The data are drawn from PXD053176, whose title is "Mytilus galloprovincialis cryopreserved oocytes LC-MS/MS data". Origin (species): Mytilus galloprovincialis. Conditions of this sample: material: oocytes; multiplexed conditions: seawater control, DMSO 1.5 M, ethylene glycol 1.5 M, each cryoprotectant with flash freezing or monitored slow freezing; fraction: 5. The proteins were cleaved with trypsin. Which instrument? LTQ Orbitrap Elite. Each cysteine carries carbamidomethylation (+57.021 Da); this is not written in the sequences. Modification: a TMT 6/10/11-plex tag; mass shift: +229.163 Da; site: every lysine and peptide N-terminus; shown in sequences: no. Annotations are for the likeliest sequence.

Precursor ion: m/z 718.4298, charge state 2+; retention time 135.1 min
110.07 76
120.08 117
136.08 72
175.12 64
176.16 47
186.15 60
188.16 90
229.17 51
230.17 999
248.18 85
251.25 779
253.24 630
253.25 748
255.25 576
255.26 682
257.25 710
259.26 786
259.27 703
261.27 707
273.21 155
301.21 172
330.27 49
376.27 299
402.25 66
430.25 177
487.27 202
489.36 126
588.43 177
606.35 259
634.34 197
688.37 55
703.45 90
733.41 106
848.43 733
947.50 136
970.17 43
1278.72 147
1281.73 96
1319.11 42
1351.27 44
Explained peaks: y1 +K at 376.27; y2 +L at 489.36; y3 +V at 588.43; y4 +D at 703.45; b1 +A at 301.21; b2 +E at 430.25; b3 +G at 487.27; b4 +F at 634.34; b5 +V at 733.41; b6 +D at 848.43; b7 +V at 947.50; a1 at 273.21; a2 at 402.25; a4 at 606.35; imm. F at 120.08; whole tag at 230.17
Candidate sequences:
1. AEGFVDVLK, very strong, 99%
Intensity explained: 35%; Bond coverage: 8 of 8; Taxon: Mytilus galloprovincialis; Precursor neutral mass: 1434.845 Da